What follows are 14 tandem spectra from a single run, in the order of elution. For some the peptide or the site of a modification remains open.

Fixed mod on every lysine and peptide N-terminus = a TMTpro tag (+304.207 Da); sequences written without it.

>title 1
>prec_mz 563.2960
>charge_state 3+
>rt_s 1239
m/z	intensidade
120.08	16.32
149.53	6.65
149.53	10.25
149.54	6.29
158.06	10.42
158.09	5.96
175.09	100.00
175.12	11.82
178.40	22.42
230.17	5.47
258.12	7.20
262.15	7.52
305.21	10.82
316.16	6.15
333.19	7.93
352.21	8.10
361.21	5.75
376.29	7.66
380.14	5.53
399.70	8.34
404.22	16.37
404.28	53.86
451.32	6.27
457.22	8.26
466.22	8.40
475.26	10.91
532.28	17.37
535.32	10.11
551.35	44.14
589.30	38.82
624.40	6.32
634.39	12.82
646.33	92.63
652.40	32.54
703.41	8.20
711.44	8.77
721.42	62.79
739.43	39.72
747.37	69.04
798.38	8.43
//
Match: VFTSW[+15.9949]TGGGAAASR - high
Mods: oxidation on W5 | Elemental formula: C68[13C]7H115N19[15N]2O23
Assignments: 120.08 imm F; 158.09 y1-NH3; 175.12 y1; 262.15 y2; 305.21 cleaved tag; 316.16 y3-NH3; 333.19 y3; 376.29 a1; 404.22 y4; 404.28 b1; 466.22 y10-H2O++; 475.26 y5; 532.28 y6; 551.35 b2; 589.30 y7; 624.40 a3; 634.39 b3-H2O; 646.33 y8; 652.40 b3; 711.44 a4; 721.42 b4-H2O; 739.43 b4; 747.37 y9

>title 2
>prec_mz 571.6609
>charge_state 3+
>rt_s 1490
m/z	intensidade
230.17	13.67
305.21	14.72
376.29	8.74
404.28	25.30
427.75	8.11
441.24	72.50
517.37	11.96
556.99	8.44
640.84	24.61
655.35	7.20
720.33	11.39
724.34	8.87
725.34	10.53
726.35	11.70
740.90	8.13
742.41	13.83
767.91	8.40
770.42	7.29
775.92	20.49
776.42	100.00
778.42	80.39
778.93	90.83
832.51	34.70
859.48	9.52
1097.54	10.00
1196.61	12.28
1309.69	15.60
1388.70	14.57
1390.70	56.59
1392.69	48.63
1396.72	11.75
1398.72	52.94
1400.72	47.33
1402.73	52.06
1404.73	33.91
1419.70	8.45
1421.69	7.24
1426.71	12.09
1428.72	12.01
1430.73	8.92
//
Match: VIVTDYSTGK with a sodium ion in place of a proton (+21.982 Da) (unlocalised) - very low
Assignments: 305.21 cleaved tag; 376.29 a1; 404.28 b1; 517.37 b2; 655.35 y9++; 859.48 y5; 1097.54 y7; 1196.61 y8; 1309.69 y9

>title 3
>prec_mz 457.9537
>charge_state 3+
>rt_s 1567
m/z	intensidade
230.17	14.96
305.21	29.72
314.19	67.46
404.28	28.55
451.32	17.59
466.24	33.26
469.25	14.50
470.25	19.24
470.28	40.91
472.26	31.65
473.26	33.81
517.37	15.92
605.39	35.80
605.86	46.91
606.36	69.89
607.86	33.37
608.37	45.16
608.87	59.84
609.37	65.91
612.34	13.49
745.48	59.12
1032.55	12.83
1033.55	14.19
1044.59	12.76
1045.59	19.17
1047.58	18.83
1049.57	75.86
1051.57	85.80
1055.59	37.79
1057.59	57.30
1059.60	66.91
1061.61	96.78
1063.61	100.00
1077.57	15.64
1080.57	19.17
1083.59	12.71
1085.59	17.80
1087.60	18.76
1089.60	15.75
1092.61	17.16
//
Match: VLIDGPK plus a sodium ion in place of a proton (+21.982 Da), site not determined - very low
Assignments: 305.21 cleaved tag; 404.28 b1; 451.32 y1; 517.37 b2; 605.39 y3

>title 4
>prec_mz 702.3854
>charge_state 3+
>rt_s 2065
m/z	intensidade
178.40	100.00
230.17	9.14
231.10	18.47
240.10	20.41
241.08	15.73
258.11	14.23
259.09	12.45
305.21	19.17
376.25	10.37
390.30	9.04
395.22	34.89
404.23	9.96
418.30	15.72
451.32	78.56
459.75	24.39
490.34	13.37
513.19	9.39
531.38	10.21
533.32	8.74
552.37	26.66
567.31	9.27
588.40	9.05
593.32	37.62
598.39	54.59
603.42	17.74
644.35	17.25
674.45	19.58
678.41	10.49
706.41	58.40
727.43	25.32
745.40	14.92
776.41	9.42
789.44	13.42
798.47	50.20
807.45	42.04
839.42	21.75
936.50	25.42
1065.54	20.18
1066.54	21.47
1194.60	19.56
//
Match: SSNLTEEQIAEFK as its M+1 isotope - very high
Mods: only the fixed ones | Elemental formula: C80[13C]14H152N18[15N]4O31
Assignments: 231.10 int. TE; 240.10 int. EQ-H2O; 241.08 int. EE-H2O; 258.11 int. EQ; 259.09 int. EE; 305.21 cleaved tag; 451.32 y1; 593.32 b3; 598.39 y2; 678.41 a4; 706.41 b4; 727.43 y3; 789.44 b5-H2O; 798.47 y4; 807.45 b5; 936.50 b6; 1065.54 b7; 1066.54 b7 isotope

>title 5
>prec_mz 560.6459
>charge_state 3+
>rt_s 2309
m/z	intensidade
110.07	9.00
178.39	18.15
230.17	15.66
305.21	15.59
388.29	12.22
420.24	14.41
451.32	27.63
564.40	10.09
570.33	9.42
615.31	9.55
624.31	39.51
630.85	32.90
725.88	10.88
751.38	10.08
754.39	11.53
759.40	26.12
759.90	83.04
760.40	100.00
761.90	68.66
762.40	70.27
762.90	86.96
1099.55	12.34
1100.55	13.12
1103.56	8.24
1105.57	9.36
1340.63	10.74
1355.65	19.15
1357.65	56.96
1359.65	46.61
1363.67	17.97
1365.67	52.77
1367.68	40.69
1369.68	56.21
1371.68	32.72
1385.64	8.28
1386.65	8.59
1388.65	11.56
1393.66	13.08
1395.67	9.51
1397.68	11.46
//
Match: unassigned

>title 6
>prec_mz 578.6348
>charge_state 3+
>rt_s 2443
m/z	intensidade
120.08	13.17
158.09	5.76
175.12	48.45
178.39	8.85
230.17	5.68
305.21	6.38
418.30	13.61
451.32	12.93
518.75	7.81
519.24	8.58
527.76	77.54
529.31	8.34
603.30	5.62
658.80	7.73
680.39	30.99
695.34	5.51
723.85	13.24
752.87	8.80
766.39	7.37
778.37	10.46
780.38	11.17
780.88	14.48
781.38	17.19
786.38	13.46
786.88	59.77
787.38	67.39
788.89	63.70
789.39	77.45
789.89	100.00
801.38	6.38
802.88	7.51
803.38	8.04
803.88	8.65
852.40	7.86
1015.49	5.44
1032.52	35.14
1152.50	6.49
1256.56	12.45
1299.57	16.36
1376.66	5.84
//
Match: IFDQNFNPSGIR plus a sodium ion in place of a proton (+21.982 Da), site not determined - low
Assignments: 120.08 imm F; 158.09 y1-NH3; 175.12 y1; 305.21 cleaved tag; 418.30 b1; 529.31 y5; 658.80 y11++; 1015.49 y9-NH3; 1032.52 y9; 1152.50 y10-NH3; 1299.57 y11-NH3

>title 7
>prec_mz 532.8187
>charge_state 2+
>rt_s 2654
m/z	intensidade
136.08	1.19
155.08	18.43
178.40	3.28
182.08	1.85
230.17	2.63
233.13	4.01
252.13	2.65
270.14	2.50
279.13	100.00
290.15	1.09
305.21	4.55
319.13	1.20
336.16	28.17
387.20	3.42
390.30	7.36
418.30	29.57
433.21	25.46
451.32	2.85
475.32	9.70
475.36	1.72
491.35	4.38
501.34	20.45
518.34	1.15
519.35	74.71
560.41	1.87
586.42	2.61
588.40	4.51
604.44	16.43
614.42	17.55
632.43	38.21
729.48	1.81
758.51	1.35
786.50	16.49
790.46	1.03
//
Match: LTIPGPY - very high
Mods: only the fixed ones | Elemental formula: C45[13C]7H82N8[15N]2O13 | Peptide ends: one end was not made by the enzyme
Assignments: 136.08 imm Y; 155.08 int. PG; 182.08 y1; 252.13 int. PGP; 279.13 y2; 305.21 cleaved tag; 336.16 y3; 390.30 a1; 418.30 b1; 433.21 y4; 491.35 a2; 501.34 b2-H2O; 519.35 b2; 604.44 a3; 614.42 b3-H2O; 632.43 b3; 729.48 b4; 758.51 a5; 786.50 b5

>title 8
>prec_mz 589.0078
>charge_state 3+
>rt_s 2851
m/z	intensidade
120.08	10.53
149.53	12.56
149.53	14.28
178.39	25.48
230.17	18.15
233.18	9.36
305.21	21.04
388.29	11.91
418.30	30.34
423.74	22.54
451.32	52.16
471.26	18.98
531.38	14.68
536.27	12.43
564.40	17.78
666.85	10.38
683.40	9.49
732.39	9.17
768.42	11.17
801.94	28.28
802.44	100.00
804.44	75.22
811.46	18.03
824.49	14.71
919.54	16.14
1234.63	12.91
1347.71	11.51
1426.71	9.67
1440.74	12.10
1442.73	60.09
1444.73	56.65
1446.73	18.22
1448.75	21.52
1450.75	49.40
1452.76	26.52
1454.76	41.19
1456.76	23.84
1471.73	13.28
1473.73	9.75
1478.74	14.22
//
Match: ILATTDMEIK with a sodium ion in place of a proton (+21.982 Da) (unlocalised) - high
Assignments: 305.21 cleaved tag; 418.30 b1; 423.74 y4++; 451.32 y1; 531.38 b2; 564.40 y2; 919.54 b6; 1234.63 y8; 1347.71 y9

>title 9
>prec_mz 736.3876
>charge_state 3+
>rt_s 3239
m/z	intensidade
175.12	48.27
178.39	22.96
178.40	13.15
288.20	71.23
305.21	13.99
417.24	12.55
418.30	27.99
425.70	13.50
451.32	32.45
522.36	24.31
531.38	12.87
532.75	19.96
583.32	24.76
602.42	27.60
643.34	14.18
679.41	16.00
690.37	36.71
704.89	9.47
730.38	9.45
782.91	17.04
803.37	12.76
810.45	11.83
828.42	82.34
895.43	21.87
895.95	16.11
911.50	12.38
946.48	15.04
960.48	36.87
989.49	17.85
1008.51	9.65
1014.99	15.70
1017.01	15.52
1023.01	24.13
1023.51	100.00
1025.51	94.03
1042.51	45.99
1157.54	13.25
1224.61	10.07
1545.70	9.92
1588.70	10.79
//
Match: LLAPSIEDVDANPEELR plus a sodium ion in place of a proton (+21.982 Da), site not determined - high
Assignments: 175.12 y1; 288.20 y2; 305.21 cleaved tag; 417.24 y3; 418.30 b1; 531.38 b2; 602.42 b3; 643.34 y5; 730.38 precursor-H2O+++; 803.37 y14++; 828.42 y7; 895.43 y16++; 1042.51 y9; 1157.54 y10; 1588.70 y14-NH3

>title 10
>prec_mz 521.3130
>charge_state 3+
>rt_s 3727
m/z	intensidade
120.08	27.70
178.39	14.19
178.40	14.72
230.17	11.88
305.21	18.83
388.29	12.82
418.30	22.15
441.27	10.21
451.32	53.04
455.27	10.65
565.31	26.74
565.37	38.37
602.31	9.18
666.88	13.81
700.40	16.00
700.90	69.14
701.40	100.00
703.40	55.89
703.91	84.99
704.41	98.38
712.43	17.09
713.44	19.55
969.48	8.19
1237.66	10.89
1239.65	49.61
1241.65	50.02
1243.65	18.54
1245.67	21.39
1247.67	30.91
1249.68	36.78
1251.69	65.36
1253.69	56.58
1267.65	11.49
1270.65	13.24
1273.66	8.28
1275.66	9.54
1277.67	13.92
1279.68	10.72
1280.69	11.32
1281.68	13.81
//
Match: not identified

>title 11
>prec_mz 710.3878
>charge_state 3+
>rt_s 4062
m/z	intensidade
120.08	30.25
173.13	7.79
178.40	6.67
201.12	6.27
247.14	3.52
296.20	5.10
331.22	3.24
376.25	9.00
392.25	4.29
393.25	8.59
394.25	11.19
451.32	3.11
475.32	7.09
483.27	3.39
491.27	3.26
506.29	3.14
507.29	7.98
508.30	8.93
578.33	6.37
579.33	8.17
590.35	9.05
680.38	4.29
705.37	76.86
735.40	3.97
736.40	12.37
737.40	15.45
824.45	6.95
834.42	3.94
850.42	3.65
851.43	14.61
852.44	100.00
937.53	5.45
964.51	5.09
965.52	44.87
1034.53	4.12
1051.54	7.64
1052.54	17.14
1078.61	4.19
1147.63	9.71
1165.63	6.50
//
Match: ADVDSPFSFTTFGK as its M+2 isotope - very low
Assignments: 120.08 imm F; 376.25 b1; 451.32 y1; 590.35 b3; 705.37 b4

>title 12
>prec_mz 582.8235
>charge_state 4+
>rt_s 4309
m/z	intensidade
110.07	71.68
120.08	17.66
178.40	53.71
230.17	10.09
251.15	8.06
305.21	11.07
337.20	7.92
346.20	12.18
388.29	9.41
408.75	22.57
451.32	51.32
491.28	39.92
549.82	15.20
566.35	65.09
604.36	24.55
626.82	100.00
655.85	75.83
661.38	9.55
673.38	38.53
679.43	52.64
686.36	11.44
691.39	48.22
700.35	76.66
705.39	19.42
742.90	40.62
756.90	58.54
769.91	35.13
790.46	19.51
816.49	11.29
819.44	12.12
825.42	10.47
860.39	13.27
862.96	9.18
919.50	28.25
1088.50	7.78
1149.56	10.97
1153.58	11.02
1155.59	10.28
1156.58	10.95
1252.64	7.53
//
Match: GELSVEVPDFLHLDK + a sodium ion in place of a proton (+21.982 Da) (site open) - high
Assignments: 110.07 imm H; 120.08 imm F; 251.15 int. LH; 305.21 cleaved tag; 408.75 y4++; 451.32 y1; 491.28 b2; 566.35 y2; 604.36 b3; 655.85 y8++; 673.38 b4-H2O; 679.43 y3; 691.39 b4; 705.39 y9++; 769.91 y10++; 790.46 b5; 816.49 y4; 819.44 y11++; 825.42 b12++; 862.96 y12++; 919.50 b6; 1252.64 b9

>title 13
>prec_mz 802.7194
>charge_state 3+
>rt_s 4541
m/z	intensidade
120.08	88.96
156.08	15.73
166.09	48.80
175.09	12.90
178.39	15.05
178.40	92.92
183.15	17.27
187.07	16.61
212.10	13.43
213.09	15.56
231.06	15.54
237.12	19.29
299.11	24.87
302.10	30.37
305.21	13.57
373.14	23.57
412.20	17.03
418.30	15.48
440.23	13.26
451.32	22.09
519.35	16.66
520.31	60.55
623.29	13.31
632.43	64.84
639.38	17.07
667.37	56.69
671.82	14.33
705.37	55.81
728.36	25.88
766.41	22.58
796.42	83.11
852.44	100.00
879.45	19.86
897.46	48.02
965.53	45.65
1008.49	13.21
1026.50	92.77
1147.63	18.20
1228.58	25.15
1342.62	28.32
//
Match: TNFETEW[+15.9949]NLQTLAADDAF - high
Mods: oxidation on W7 | Elemental formula: C101[13C]7H157N23[15N]2O37
Assignments: 120.08 imm F; 166.09 y1; 187.07 int. AD; 231.06 int. DD; 237.12 y2; 302.10 int. ADD; 305.21 cleaved tag; 373.14 int. AADD; 520.31 b2; 639.38 a3; 667.37 b3; 796.42 b4; 879.45 b5-H2O; 897.46 b5; 1008.49 b6-H2O; 1026.50 b6; 1228.58 b7; 1342.62 b8

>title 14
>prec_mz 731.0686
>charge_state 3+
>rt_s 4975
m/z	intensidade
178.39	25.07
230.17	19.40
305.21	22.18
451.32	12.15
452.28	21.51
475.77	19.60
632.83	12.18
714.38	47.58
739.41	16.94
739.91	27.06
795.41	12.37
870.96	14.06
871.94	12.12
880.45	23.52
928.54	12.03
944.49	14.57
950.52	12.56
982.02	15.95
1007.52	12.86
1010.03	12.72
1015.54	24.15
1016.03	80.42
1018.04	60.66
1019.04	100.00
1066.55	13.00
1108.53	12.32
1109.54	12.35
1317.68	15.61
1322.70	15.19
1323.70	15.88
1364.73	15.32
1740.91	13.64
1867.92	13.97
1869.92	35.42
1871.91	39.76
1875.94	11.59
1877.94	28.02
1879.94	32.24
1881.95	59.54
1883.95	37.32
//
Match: FFDISLVDSYLNK, carrying a sodium ion in place of a proton (+21.982 Da) at an undetermined site - low
Assignments: 305.21 cleaved tag; 451.32 y1; 452.28 b1; 714.38 b3; 739.41 y10++; 739.91 y10++ isotope; 928.54 y5; 1364.73 y9

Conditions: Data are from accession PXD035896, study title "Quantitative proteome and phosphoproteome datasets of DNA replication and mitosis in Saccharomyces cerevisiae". Sample origin: Saccharomyces cerevisiae. Recorded for this sample: strain: W303; material: cells; genotype: wild type; medium: YEPD (yeast extract, peptone, glucose); method: TMT isobaric labelling. Peptides were generated by digestion with trypsin. The experiment used HCD for fragmentation.